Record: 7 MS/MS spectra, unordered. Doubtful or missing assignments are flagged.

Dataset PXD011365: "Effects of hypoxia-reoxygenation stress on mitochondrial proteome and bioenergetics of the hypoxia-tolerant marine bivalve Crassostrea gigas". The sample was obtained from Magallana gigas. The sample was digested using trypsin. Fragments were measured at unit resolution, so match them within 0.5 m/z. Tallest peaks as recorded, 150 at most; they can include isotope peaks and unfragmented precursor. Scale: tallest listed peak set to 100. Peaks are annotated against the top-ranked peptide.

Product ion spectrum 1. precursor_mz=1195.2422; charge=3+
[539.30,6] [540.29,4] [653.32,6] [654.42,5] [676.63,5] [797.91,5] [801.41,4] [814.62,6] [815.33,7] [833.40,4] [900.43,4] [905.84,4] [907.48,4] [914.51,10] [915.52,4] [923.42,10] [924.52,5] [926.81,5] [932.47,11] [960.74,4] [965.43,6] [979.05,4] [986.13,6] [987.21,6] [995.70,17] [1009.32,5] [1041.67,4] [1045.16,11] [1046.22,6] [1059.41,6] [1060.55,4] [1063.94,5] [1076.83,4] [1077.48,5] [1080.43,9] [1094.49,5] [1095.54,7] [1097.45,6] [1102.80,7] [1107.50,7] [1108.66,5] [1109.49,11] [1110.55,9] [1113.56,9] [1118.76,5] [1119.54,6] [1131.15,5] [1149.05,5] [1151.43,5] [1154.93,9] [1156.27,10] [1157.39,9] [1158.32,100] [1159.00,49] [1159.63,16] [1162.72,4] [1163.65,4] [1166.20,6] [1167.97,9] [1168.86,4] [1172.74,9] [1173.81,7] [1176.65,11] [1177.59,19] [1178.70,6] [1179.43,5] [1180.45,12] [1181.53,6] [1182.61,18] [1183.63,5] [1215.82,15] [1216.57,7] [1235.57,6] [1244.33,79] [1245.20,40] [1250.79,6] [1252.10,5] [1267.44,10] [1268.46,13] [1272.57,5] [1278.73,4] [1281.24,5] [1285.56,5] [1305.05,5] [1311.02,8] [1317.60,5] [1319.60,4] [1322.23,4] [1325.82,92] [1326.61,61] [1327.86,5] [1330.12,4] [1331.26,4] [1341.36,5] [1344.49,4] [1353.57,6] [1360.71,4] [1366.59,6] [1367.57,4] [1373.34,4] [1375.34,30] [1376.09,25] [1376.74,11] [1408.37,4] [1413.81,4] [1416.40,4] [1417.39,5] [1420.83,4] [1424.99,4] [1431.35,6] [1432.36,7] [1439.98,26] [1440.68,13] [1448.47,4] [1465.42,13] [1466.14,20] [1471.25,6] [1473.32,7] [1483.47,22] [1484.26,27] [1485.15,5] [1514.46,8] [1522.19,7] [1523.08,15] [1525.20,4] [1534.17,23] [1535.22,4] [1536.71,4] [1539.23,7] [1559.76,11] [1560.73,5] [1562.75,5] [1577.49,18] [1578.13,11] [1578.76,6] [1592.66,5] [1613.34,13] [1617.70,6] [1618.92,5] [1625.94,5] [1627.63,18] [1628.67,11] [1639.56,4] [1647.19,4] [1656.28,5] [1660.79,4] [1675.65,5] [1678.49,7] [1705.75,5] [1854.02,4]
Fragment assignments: 539.30 (y5), 653.32 (y6), 833.40 (b8), 923.42 (y9), 924.52 (y9 isotope), 932.47 (b9), 995.70 (y17++), 1045.16 (y18++), 1095.54 (b10), 1109.49 (y10 or y19++), 1158.32 (y20++), 1215.82 (y21++), 1244.33 (y22++), 1267.44 (b12), 1272.57 (y11), 1325.82 (y23++), 1375.34 (y24++), 1439.98 (y25++), 1465.42 (b26++), 1483.47 (y26++), 1534.17 (y27++), 1577.49 (y28++), 1592.66 (b15), 1627.63 (y14 or b29++)
Best hit: LLMASTSEVYGDPEVHPQPEEYWGNVNPIGPR selected as M+2
Match confidence: high, 95%

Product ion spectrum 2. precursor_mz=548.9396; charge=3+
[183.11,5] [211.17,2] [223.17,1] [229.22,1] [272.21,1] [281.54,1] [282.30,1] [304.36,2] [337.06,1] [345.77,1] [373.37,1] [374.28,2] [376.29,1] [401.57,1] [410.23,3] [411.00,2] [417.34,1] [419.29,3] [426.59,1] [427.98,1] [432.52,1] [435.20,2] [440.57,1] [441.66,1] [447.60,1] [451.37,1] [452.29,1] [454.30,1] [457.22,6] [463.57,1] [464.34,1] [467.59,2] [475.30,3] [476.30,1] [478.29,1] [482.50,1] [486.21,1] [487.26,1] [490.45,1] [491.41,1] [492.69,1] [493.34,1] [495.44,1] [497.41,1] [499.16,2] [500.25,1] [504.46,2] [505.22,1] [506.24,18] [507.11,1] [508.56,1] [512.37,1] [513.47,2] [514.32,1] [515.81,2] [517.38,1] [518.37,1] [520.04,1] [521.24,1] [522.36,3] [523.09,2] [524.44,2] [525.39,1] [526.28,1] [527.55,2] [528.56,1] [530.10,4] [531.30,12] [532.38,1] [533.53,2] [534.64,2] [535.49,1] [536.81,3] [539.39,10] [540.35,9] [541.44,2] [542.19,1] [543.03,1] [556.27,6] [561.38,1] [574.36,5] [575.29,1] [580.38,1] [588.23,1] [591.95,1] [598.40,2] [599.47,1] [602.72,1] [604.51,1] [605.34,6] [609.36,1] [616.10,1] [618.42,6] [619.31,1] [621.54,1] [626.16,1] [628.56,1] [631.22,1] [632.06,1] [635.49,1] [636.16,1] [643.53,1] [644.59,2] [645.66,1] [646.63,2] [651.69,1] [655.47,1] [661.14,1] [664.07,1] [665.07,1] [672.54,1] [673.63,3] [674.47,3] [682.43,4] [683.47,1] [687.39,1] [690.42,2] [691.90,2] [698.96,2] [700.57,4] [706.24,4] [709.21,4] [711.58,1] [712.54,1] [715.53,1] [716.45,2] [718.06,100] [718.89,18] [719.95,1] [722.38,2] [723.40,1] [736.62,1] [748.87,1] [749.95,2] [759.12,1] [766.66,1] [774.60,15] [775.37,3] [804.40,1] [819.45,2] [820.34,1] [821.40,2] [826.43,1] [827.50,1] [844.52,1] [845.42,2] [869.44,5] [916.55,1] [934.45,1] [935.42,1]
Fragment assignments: 183.11 (a2), 211.17 (b2), 410.23 (b4), 618.42 (y10++), 682.43 (y11++), 718.06 (y12++), 774.60 (y13++)
Best hit: PIAQSTIDEEEREK
Match confidence: very high, 99%

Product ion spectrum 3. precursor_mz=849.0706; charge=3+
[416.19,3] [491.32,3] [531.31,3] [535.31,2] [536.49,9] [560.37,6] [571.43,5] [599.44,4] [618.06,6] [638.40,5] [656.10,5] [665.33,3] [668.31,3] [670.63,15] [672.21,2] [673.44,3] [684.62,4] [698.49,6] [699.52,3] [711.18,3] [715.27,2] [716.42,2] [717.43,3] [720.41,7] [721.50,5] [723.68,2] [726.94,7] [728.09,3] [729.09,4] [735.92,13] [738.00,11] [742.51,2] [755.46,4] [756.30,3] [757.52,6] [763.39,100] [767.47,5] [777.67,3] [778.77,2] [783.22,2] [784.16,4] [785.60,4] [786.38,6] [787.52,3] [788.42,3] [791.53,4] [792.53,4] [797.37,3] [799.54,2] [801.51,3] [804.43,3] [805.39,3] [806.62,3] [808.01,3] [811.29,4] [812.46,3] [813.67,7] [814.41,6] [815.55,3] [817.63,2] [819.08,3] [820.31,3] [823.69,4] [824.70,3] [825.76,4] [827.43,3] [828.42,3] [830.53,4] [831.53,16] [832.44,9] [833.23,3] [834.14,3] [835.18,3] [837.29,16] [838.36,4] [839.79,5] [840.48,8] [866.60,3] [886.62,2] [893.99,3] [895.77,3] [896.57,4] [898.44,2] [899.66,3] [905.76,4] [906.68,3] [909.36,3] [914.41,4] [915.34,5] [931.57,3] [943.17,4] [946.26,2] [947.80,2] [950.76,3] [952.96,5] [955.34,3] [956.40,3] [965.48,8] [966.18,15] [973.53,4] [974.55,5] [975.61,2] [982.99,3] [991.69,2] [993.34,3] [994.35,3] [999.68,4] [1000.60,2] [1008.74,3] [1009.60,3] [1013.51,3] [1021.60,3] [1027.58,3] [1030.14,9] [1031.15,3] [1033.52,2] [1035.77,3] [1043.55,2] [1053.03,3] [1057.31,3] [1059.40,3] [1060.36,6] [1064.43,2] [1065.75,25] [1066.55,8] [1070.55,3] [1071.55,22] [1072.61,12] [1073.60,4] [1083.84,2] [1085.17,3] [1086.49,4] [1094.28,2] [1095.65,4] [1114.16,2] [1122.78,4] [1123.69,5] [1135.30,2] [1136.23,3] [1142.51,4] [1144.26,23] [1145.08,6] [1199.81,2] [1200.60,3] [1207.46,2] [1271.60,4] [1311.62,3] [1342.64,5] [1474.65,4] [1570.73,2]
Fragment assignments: 416.19 (b4), 536.49 (y8++), 560.37 (y4), 738.00 (b13++), 974.55 (y7), 975.61 (y7 isotope), 1065.75 (y17++), 1071.55 (y8), 1072.61 (y8 isotope), 1311.62 (b12), 1474.65 (b13)
Best hit: N[Deamidated]GQDPEIKPDSEYPDWLWNLK
Match confidence: moderate, 65%
Lower-ranked matches: NGQ[Deamidated]DPEIKPDSEYPDWLWNLK (very low, 5%)
The site of the modification is ambiguous.

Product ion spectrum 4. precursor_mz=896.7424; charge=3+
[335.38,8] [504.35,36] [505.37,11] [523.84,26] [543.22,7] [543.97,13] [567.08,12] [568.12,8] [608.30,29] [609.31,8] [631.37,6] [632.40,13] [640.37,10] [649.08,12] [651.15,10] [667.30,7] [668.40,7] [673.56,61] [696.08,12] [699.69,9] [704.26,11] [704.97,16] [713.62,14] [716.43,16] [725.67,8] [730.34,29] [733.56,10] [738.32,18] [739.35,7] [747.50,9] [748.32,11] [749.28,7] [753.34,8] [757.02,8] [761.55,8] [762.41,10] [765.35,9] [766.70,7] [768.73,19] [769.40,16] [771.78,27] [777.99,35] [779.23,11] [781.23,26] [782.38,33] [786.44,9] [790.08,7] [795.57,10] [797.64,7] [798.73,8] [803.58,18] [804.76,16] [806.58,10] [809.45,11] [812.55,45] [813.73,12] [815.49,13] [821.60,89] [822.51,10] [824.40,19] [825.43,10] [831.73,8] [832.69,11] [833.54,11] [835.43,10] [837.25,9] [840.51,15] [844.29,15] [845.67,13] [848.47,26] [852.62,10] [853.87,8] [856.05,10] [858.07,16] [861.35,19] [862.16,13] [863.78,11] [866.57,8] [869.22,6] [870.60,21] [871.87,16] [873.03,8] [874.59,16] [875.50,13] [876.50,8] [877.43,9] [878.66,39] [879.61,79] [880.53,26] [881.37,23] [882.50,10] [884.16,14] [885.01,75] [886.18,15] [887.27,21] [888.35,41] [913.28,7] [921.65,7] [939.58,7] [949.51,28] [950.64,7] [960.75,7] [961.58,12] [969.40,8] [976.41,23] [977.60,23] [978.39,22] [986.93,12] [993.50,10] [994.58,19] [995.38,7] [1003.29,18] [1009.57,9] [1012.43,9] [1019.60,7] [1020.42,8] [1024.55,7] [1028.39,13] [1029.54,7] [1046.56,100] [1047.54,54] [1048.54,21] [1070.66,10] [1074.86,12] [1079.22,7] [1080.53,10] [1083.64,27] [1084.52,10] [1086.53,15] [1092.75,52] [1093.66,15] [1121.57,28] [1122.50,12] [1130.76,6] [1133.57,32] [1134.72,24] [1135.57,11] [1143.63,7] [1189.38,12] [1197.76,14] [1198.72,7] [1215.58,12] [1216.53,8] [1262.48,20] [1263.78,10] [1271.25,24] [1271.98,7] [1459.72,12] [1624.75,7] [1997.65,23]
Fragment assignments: 504.35 (y4), 505.37 (y4 isotope), 523.84 (y9++), 632.40 (y5), 649.08 (b11++), 713.62 (b12++), 716.43 (y6-NH3), 733.56 (y6), 748.32 (b6-NH3), 765.35 (b6), 777.99 (b13++), 812.55 (b14-H2O++), 821.60 (b14++), 877.43 (b7-NH3), 913.28 (b16++), 949.51 (y8), 950.64 (y8 isotope), 976.41 (b8-NH3), 993.50 (b8), 1019.60 (b18-H2O++), 1028.39 (b18++), 1046.56 (y9), 1047.54 (y9 isotope), 1080.53 (b9), 1083.64 (b19-H2O++), 1092.75 (b19++), 1133.57 (y10), 1134.72 (y10 isotope), 1197.76 (b21++), 1215.58 (y21++), 1271.25 (b22++ or y22-H2O++)
Best hit: QENQHQEVSSEEESPSETQPLFK selected as M+1
Match confidence: very high, 98%

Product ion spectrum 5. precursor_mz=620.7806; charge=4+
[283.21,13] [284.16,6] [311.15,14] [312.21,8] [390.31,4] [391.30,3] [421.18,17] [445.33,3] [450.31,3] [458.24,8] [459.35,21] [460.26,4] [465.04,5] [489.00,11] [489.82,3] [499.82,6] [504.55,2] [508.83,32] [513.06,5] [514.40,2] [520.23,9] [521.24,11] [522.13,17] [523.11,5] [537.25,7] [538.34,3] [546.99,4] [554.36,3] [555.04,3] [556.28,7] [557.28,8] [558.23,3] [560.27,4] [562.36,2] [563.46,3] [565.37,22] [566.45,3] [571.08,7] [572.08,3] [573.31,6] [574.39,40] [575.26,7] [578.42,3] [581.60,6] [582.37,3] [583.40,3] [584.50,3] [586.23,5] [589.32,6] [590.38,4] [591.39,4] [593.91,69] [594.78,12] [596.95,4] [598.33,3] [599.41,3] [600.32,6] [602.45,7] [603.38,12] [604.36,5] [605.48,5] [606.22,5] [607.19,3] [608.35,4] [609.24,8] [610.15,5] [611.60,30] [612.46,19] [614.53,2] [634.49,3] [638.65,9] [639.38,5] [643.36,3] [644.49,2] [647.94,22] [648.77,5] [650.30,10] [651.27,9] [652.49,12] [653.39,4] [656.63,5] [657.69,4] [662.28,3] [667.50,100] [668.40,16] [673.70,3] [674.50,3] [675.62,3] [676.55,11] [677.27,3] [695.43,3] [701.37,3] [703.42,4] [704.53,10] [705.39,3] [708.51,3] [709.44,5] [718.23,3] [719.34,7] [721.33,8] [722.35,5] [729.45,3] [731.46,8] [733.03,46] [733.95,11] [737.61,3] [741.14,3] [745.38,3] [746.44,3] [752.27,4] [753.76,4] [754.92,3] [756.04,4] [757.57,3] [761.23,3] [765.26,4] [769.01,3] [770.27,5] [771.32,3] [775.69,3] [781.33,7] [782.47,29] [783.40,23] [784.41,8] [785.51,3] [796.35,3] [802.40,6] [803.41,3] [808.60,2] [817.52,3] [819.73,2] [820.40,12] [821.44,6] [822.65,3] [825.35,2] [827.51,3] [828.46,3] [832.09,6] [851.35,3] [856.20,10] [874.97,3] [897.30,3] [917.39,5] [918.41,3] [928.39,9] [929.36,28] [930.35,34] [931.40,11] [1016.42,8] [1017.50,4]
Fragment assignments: no ion series assigned
Best hit: unidentified

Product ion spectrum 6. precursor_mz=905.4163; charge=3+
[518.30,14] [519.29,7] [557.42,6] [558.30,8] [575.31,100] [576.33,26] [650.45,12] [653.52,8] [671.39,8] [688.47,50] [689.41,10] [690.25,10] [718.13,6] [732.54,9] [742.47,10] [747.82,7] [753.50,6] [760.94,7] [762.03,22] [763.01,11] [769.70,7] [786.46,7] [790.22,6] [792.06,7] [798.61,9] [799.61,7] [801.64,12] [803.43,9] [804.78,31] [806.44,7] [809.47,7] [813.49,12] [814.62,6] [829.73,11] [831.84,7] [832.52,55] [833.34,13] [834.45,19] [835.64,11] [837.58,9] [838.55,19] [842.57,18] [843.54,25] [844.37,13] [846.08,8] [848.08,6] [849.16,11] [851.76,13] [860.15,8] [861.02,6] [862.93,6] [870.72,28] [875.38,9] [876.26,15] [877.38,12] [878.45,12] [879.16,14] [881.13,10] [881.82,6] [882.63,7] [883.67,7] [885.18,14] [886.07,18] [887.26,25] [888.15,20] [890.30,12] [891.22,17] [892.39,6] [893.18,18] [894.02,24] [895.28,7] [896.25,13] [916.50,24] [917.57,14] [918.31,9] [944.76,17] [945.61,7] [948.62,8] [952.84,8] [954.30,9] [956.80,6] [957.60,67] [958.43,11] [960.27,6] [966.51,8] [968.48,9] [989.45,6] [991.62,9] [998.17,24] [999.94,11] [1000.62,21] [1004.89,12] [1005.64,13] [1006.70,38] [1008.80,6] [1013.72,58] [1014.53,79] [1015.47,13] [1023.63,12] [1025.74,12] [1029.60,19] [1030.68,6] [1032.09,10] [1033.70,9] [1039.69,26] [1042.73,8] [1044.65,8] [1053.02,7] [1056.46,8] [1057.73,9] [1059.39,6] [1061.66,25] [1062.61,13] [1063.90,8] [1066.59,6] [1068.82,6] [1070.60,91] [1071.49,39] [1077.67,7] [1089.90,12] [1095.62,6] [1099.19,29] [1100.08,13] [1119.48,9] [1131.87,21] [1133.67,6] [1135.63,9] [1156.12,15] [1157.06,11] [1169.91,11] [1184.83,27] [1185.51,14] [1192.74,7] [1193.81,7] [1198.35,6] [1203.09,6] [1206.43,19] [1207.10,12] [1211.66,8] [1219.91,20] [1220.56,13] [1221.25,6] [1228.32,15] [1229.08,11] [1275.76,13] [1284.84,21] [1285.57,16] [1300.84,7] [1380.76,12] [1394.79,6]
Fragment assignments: 518.30 (y5), 575.31 (y6), 576.33 (y6 isotope), 688.47 (y7), 689.41 (y7 isotope), 762.03 (b13++), 801.64 (y8), 843.54 (b14++), 878.45 (b8), 916.50 (y9), 917.57 (y9 isotope), 957.60 (b16++), 989.45 (b9-NH3), 1013.72 (b17++), 1029.60 (y10), 1030.68 (y10 isotope), 1070.60 (b18++), 1099.19 (b19++), 1135.63 (b10), 1156.12 (b20++), 1169.91 (y21++), 1184.83 (b21++), 1192.74 (y11), 1228.32 (b22++), 1284.84 (b23++)
Best hit: TC[Propionamide]TGEDAEKEEEEYLDILGNGSLK
Match confidence: moderate, 70%

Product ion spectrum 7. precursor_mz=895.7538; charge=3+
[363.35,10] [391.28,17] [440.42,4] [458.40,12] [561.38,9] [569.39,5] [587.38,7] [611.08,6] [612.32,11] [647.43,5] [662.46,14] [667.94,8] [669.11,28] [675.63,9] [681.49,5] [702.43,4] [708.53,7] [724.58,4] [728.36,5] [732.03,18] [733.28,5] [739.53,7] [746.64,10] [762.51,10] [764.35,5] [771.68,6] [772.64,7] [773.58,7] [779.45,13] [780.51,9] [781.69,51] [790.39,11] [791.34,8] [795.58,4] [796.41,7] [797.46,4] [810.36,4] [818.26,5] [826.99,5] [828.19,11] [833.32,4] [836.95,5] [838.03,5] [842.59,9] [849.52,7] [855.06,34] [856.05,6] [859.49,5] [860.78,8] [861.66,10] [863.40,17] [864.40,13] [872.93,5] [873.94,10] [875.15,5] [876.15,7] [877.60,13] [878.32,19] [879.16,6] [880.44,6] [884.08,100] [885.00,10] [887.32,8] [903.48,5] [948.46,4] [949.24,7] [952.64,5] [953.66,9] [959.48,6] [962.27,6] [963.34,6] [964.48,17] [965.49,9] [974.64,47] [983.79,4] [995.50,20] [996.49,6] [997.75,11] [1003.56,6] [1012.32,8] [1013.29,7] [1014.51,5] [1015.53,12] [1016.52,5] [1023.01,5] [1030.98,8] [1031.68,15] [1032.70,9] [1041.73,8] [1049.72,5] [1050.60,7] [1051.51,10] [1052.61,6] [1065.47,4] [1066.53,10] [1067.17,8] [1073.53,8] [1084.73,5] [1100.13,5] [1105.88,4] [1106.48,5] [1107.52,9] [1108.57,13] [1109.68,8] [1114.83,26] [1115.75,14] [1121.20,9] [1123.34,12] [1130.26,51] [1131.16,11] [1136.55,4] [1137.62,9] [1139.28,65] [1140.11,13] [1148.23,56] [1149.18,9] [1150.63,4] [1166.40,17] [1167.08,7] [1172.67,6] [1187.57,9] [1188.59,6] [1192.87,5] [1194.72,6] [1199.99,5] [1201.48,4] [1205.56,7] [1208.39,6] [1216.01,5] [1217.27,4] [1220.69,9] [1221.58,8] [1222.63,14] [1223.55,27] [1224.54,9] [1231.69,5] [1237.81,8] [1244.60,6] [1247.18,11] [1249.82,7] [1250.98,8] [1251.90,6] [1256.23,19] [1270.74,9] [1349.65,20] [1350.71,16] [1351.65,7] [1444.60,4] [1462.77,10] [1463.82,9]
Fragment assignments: 391.28 (b4), 587.38 (b6), 612.32 (y11++), 647.43 (y5), 669.11 (y12++), 675.63 (b12++), 702.43 (b7), 732.03 (b13++), 762.51 (y6), 849.52 (b8), 861.66 (b16++), 863.40 (y7), 964.48 (y8), 965.49 (y8 isotope), 1051.51 (y9), 1052.61 (y9 isotope), 1107.52 (b10), 1108.57 (y10), 1109.68 (y10 isotope), 1139.28 (y20-H2O++), 1148.23 (y20++), 1205.56 (y11-H2O), 1220.69 (b11), 1221.58 (b11 isotope), 1223.55 (y11), 1224.54 (y11 isotope), 1247.18 (b23-H2O++), 1256.23 (b23++), 1349.65 (b12), 1350.71 (b12 isotope), 1462.77 (b13), 1463.82 (b13 isotope)
Best hit: YAGVPVDFEELEIN[Deamidated]GSTTDEETLR
Match confidence: low, 40%